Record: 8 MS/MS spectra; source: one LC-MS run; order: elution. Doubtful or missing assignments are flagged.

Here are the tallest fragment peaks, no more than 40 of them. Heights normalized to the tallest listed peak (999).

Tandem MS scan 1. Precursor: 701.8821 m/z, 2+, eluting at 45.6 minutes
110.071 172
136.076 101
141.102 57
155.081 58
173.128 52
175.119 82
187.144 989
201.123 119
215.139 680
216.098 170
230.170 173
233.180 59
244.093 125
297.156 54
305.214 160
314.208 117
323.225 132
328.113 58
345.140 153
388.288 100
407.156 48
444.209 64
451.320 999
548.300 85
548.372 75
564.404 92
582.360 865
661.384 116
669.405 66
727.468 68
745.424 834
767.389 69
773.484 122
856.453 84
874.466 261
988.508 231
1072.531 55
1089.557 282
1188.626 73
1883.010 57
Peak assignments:
y1	451.320
y2	582.360
y3	745.424
y4	874.466
y5	988.508
y6	1089.557
y7	1188.626
b2	215.139
b3	314.208
y4-H2O	856.453
y6-NH3	1072.531
a2	187.144
int(VT-CO)	173.128
int(VT)	201.123
int(TN)	216.098
int(NE)	244.093
int(TNE)	345.140
int(NEY)	407.156
int(VTNE)	444.209
immonium Y	136.076
whole tag	305.214
Best candidate: TIVTNEYMK(+304.21) (99%)

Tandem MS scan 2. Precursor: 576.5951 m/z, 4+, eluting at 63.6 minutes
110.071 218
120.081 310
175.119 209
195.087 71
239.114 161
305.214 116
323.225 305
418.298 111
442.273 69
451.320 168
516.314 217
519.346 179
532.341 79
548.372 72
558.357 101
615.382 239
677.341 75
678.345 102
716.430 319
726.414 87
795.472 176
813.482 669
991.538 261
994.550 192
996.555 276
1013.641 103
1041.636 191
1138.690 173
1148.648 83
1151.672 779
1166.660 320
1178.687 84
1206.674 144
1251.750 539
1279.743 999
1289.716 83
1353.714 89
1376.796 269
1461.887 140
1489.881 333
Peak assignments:
y1	175.119
y4	516.314
y5	615.382
y6	716.430
y7	813.482
b8	1166.660
b9	1279.743
b10	1376.796
b11	1489.881
y7-H2O	795.472
b8-H2O	1148.648
a9	1251.750
a11	1461.887
immonium H	110.071
whole tag	305.214
Best candidate: (+304.21)-THPRPSVSLPLPTVLLDR as its M+1 isotope (90%)

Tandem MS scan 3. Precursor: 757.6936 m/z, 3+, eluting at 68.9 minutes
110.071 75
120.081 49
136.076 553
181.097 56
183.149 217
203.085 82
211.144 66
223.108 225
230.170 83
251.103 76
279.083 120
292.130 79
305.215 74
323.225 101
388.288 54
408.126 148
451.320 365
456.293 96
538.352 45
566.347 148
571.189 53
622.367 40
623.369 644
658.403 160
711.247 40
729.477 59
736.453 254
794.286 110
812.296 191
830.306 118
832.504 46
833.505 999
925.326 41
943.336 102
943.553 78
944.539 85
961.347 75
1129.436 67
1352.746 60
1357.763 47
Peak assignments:
y1	451.320
y2	566.347
y3	623.369
y4	736.453
y5	833.505
b2	279.083
b3	408.126
b4	571.189
b7	830.306
b8	961.347
y6-H2O	943.553
y6-NH3	944.539
b6-H2O	711.247
b7-H2O	812.296
b8-H2O	943.336
b10-H2O	1129.436
int(PL-CO)	183.149
int(PL)	211.144
int(SY-CO)	223.108
int(SY)	251.103
int(YQ)	292.130
immonium Y	136.076
whole tag	305.215
Best candidate: MM(+15.99)EYGTTMVSYQPLGDK(+304.21) (60%); M(+15.99)MEYGTTMVSYQPLGDK(+304.21) (40%)
The peaks do not settle the modification site.

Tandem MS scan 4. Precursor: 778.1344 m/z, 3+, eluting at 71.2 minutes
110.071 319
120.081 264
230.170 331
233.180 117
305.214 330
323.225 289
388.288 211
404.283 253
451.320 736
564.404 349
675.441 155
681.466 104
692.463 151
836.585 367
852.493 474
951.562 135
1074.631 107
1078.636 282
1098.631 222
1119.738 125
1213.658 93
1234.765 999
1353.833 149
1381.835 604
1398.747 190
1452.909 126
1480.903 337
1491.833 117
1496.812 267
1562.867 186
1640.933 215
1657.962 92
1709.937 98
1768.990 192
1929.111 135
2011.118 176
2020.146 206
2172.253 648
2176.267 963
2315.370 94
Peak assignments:
y1	451.320
y2	564.404
y3	692.463
y4	852.493
y5	951.562
y6	1098.631
y7	1213.658
y10	1496.812
y11	1929.111
b1	404.283
b2	836.585
b5	1119.738
b6	1234.765
b7	1381.835
b8	1480.903
b9	1640.933
b10	1768.990
y3-NH3	675.441
a7	1353.833
a8	1452.909
immonium F	120.081
whole tag	305.214
Best candidate: (+304.21)-VK(+304.21)PSVDFVC(+57.02)QLK(+304.21) (99%)

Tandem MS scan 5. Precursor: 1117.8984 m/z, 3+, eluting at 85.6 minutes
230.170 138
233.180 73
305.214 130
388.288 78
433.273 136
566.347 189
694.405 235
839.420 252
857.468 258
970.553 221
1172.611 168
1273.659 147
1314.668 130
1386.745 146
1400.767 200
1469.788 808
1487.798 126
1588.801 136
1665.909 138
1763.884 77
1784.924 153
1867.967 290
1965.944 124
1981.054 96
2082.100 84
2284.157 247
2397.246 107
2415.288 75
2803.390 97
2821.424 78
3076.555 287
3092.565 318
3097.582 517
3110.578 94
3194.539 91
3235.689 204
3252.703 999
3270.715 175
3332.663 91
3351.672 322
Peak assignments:
y2	566.347
y3	694.405
y4	857.468
y5	970.553
y7	1172.611
y8	1273.659
y9	1386.745
y11	1588.801
y13	1784.924
b1	433.273
b5	839.420
b7	1400.767
b10	1763.884
b12	1965.944
y16-H3PO4	2415.288
y20-H3PO4	2821.424
b8-H3PO4	1469.788
b10-H3PO4	1665.909
b12-H3PO4	1867.967
b13-H3PO4	1981.054
b14-H3PO4	2082.100
b16-H3PO4	2284.157
b17-H3PO4	2397.246
b20-H3PO4	2803.390
precursor	3351.672
whole tag	305.214
Best candidate: (+304.21)-QGFSDK(+304.21)ES(+79.97)PVSDLTSDLYQDK(+304.21) (95%)

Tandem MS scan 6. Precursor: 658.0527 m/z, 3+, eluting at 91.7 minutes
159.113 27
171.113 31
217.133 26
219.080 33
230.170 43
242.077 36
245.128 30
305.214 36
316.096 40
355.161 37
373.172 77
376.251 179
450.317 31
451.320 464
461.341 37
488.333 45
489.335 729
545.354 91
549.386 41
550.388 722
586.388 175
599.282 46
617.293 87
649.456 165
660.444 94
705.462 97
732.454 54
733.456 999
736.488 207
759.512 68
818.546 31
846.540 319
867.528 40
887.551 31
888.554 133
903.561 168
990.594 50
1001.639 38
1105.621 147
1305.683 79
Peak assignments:
y1	451.320
y2	550.388
y3	649.456
y4	736.488
y5	867.528
b1	376.251
b2	489.335
b3	586.388
b4	733.456
b5	846.540
b6	903.561
b7	990.594
b8	1105.621
b10-H2O	1305.683
a2	461.341
a4	705.462
a5	818.546
int(LG)	171.113
int(PF-CO)	217.133
int(MS)	219.080
int(PF)	245.128
int(LGSD)	373.172
int(PFLGSD)	617.293
whole tag	305.214
Best candidate: (+304.21)-AIPFLGSDMSVVK(+304.21) (99%)

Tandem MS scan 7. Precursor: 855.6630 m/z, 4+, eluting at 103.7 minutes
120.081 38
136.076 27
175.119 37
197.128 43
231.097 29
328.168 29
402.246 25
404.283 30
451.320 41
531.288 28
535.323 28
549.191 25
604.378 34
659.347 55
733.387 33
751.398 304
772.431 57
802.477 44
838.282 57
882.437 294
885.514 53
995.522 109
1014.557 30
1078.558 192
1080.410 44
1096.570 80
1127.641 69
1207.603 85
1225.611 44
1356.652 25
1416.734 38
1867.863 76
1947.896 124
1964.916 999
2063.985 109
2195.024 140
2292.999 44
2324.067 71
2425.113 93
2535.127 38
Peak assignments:
y1	175.119
y3	402.246
y4	531.288
y5	659.347
y6	772.431
y7	885.514
y8	1014.557
y9	1127.641
y12	1416.734
y16	1867.863
y17	1964.916
y18	2063.985
y19	2195.024
y20	2324.067
y21	2425.113
b1	404.283
b2	535.323
b4	751.398
b5	882.437
b6	995.522
b7	1096.570
b8	1225.611
b9	1356.652
b18	2292.999
b20	2535.127
y17-NH3	1947.896
b4-H2O	733.387
b7-H2O	1078.558
b8-H2O	1207.603
int(VP)	197.128
int(TE)	231.097
int(MVP)	328.168
int(PGQED(+21.98))	549.191
Best candidate: (+304.21)-VMSEMLTEMVPGQEDSSDLELLQELNR + a sodium ion in place of a proton (+21.982 Da) (site open) (90%)

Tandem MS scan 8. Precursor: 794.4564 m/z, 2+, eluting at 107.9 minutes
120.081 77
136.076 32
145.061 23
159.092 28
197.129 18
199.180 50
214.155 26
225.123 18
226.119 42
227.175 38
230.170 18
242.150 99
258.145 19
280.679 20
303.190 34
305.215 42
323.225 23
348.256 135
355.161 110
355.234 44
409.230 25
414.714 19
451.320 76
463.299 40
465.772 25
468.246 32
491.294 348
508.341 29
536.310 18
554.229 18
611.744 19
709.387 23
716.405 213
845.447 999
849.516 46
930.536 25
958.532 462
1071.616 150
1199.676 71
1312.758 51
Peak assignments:
b1	491.294
b3	716.405
b4	845.447
b5	958.532
b6	1071.616
b7	1199.676
b8	1312.758
y2-H2O	145.061
y3-H2O	258.145
a1	463.299
a5	930.536
int(LL-CO)	199.180
int(LQ-CO)	214.155
int(PQ)	226.119
int(LL)	227.175
int(LQ)	242.150
int(PQE)	355.161
int(LLQ)	355.234
int(PQEL)	468.246
int(PQELLQ)	709.387
immonium W	159.092
whole tag	305.215
Best candidate: (+304.21)-WPQELLQLLGS (99%)

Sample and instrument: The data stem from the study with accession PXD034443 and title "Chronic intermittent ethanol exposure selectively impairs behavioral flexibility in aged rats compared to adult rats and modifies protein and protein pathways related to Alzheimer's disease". The sample was sourced from Rattus norvegicus. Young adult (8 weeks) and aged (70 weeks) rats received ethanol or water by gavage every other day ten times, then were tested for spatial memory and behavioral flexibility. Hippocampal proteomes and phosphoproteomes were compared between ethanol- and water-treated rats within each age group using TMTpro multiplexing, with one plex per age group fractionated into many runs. Recorded for this sample: material: hippocampus; time: young adult (8 weeks old at start); tmt mix: ethanol gavage and water gavage rats; fraction: 18. Digestion enzyme: trypsin. What were the spectra measured on? Q Exactive HF.